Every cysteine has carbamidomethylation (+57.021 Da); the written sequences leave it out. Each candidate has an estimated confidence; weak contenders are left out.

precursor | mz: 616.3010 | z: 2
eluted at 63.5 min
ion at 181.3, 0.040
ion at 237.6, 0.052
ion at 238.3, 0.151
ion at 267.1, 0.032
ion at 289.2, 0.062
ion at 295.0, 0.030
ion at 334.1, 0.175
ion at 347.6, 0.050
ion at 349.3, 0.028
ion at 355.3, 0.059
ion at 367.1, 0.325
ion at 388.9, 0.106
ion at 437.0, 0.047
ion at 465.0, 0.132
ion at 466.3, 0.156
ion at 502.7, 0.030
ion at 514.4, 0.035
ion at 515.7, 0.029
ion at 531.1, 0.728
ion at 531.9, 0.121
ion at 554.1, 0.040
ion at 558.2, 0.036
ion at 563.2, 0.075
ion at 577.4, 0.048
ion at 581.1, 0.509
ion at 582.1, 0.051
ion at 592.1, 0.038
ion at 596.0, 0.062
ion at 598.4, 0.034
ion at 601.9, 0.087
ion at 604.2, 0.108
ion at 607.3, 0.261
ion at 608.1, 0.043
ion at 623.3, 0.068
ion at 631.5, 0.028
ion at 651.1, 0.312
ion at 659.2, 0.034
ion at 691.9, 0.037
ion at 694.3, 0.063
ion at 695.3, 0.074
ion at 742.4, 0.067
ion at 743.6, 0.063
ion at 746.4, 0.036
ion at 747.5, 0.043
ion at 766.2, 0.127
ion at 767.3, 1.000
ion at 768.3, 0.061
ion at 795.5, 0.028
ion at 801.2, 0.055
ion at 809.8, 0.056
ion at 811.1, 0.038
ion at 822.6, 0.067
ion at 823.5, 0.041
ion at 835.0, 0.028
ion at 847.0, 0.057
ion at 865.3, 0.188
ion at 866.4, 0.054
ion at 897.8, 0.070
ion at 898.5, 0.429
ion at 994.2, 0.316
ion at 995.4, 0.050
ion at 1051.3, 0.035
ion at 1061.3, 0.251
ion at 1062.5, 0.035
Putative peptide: GIYMWDVEGR[Label:13C(6)]
ID confidence: very strong
Other candidates: none
PTMs: a heavy SILAC label on R10 | Share of listed intensity explained: 72% | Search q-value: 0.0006 | Precursor neutral mass: 1230.587 Da | Order not shown by the fragments: G1-I2
Ions assigned:
ion at 181.3, 0.040 <unknown>
ion at 237.6, 0.052 <unknown>
ion at 238.3, 0.151 <y2>
ion at 267.1, 0.032 <unknown>
ion at 289.2, 0.062 <unknown>
ion at 295.0, 0.030 <unknown>
ion at 334.1, 0.175 <b3>
ion at 347.6, 0.050 <unknown>
ion at 349.3, 0.028 <unknown>
ion at 355.3, 0.059 <unknown>
ion at 367.1, 0.325 <y3>
ion at 388.9, 0.106 <unknown>
ion at 437.0, 0.047 <a4>
ion at 465.0, 0.132 <b4>
ion at 466.3, 0.156 <y4>
ion at 502.7, 0.030 <unknown>
ion at 514.4, 0.035 <unknown>
ion at 515.7, 0.029 <unknown>
ion at 531.1, 0.728 <y8^2>
ion at 531.9, 0.121 <unknown>
ion at 554.1, 0.040 <unknown>
ion at 558.2, 0.036 <unknown>
ion at 563.2, 0.075 <y5-H2O>
ion at 577.4, 0.048 <unknown>
ion at 581.1, 0.509 <y5>
ion at 582.1, 0.051 <y5 iso1>
ion at 592.1, 0.038 <unknown>
ion at 596.0, 0.062 <unknown>
ion at 598.4, 0.034 <unknown>
ion at 601.9, 0.087 <unknown>
ion at 604.2, 0.108 <unknown>
ion at 607.3, 0.261 <precursor-H2O^2>
ion at 608.1, 0.043 <unknown>
ion at 623.3, 0.068 <unknown>
ion at 631.5, 0.028 <unknown>
ion at 651.1, 0.312 <b5>
ion at 659.2, 0.034 <unknown>
ion at 691.9, 0.037 <unknown>
ion at 694.3, 0.063 <unknown>
ion at 695.3, 0.074 <unknown>
ion at 742.4, 0.067 <unknown>
ion at 743.6, 0.063 <unknown>
ion at 746.4, 0.036 <unknown>
ion at 747.5, 0.043 <unknown>
ion at 766.2, 0.127 <b6>
ion at 767.3, 1.000 <y6>
ion at 768.3, 0.061 <y6 iso1>
ion at 795.5, 0.028 <unknown>
ion at 801.2, 0.055 <unknown>
ion at 809.8, 0.056 <unknown>
ion at 811.1, 0.038 <unknown>
ion at 822.6, 0.067 <unknown>
ion at 823.5, 0.041 <unknown>
ion at 835.0, 0.028 <unknown>
ion at 847.0, 0.057 <unknown>
ion at 865.3, 0.188 <b7>
ion at 866.4, 0.054 <b7 iso1>
ion at 897.8, 0.070 <unknown>
ion at 898.5, 0.429 <y7>
ion at 994.2, 0.316 <b8>
ion at 995.4, 0.050 <b8 iso1>
ion at 1051.3, 0.035 <b9>
ion at 1061.3, 0.251 <y8>
ion at 1062.5, 0.035 <y8 iso1>

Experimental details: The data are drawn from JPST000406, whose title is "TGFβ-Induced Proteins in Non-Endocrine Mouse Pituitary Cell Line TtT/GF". Sample organism: Mus musculus. Conditions of this sample: strain: TtT/GF; material: cultured cells; silac mix: vehicle (light) and SB431542 TGFβ receptor I inhibitor (heavy); fraction: fraction 3. Digestion: trypsin. The peptides were measured on LTQ Orbitrap. Low-resolution MS/MS; allow 0.5 m/z on fragment masses.